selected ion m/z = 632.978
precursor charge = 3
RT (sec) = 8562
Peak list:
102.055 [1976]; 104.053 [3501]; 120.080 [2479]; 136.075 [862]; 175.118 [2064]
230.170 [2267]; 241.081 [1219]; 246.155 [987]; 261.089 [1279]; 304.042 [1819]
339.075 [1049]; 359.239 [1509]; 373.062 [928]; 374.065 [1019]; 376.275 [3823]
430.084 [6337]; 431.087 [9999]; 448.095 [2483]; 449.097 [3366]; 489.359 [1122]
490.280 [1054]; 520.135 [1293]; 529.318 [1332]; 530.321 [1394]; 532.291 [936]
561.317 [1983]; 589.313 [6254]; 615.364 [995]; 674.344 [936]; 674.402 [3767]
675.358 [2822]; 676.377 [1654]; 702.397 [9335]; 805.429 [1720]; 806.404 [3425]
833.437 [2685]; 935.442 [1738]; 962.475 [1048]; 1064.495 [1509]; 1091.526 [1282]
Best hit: [TMT6plex]-STGGGLMEEMNAMLAR
Estimated confidence: high, 99%
Modifications: a TMT 6/10/11-plex tag on the N-terminus
Molecular formula: C74[13C]4H134N21[15N]O26S3
Intensity explained: 53%
Cleavages seen: 12 of 15
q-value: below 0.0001
From protein: WH1 domain-containing protein (VASP, A0ABI8AJN7)
Location: 261-276
Neutral mass: 1895.912 Da
Ion assignments: 102.055 immonium E, 104.053 immonium M, 175.118 y_1, 230.170 tag ion, 246.155 y_2, 261.089 int(ME), 359.239 y_3, 490.280 y_4, 532.291 b_4, 561.317 y_5, 589.313 b_5, 674.402 a_6, 675.358 y_6, 702.397 b_6, 806.404 y_7, 833.437 b_7, 935.442 y_8, 962.475 b_8, 1064.495 y_9, 1091.526 b_9

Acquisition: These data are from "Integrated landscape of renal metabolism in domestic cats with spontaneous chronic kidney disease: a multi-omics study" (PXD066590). This sample is of Felis catus origin. Sample conditions: material: kidney cortex. Peptides were generated by digestion with trypsin. Which instrument? Orbitrap Fusion Lumos.